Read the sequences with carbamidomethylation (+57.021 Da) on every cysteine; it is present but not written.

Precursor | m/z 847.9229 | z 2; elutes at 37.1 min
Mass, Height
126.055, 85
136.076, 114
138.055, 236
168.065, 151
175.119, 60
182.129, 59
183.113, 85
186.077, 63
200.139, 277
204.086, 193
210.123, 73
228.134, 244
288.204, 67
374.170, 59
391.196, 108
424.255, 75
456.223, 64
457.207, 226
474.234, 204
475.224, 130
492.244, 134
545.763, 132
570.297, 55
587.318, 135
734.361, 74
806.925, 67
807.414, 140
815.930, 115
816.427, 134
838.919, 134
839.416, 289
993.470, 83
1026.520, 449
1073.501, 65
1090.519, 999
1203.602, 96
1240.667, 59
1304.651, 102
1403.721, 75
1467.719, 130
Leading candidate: QVYTLPPSREEM(ox)TK (90%)
PTMs: oxidation on M12
Molecular formula: C73H119N19O25S
Mass error: -1.9 ppm
Matched intensity: 70%
Bonds covered: 5 of 13
Precursor neutral mass: 1693.831 Da
Peaks accounted for: 993.470 y8, 1090.519 y9, 545.763 y9(2+), 1203.602 y10, 1304.651 y11, 1467.719 y12, 734.361 y12(2+), 228.134 b2, 391.196 b3, 492.244 b4, 1026.520 y9-CH4SO, 1073.501 y9-NH3, 1403.721 y12-CH4SO, 210.123 b2-H2O, 374.170 b3-NH3, 474.234 b4-H2O, 587.318 b5-H2O, 200.139 a2, 815.930 prec-CH4SO(2+), 838.919 prec-H2O(2+), 839.416 prec-NH3(2+), 136.076 imm. Y, 816.427 prec-CH4SO(2+) 13C

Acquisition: The specimen is from Homo sapiens. Sample conditions: material: serum antibodies; extract: desmoglein affinity-purified (bound) fraction; method: LC-MS/MS, Q Exactive Plus. Peptides were fragmented with HCD.